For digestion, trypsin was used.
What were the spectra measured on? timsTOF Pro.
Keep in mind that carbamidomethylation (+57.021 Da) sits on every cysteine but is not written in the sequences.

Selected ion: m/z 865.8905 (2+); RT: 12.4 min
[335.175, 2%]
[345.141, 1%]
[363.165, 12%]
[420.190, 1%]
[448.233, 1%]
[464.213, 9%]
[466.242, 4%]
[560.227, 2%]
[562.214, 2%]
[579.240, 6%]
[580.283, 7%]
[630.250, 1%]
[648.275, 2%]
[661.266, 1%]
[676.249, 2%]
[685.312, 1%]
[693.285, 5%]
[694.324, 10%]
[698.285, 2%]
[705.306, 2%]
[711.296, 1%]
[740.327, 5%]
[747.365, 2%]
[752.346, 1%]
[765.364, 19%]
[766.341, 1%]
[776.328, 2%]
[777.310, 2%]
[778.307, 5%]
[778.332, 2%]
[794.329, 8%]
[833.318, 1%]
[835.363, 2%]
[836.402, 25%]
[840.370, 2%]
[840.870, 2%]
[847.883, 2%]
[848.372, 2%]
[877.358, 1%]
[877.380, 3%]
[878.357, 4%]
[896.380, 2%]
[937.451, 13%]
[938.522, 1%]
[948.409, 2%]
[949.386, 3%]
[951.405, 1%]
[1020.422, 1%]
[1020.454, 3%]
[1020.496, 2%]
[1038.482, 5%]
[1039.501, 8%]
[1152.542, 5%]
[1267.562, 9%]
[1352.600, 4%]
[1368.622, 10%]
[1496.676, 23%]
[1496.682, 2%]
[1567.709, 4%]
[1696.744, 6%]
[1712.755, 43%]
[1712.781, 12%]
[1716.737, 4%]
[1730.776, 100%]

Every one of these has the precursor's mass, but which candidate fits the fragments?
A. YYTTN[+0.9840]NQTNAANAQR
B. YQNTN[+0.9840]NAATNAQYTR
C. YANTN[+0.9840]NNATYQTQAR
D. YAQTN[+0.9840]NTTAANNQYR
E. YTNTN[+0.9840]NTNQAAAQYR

Answer D: YAQTN[+0.9840]NTTAANNQYR.

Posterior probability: 99%
Assigned peaks: {"1730.776": "parent", "836.402": "y7", "1496.676": "y13", "765.364": "y6", "937.451": "y8", "363.165": "b3", "694.324": "y5", "1368.622": "y12", "464.213": "b4", "1267.562": "y11", "794.329": "b7", "580.283": "y4", "579.240": "b5", "1152.542": "y10", "693.285": "b6", "1038.482": "y9", "740.327": "y13-NH3++", "466.242": "y3", "1567.709": "y14", "878.357": "b8-NH3", "949.386": "b9-NH3", "776.328": "b7-H2O", "948.409": "b9-H2O", "676.249": "b6-NH3", "777.310": "b7-NH3", "562.214": "b5-NH3", "335.175": "a3", "1020.496": "y9-H2O", "766.341": "a7", "345.141": "internal QTN[+0.9840]", "1020.422": "b10-NH3", "877.358": "b8-H2O", "448.233": "y3-H2O"}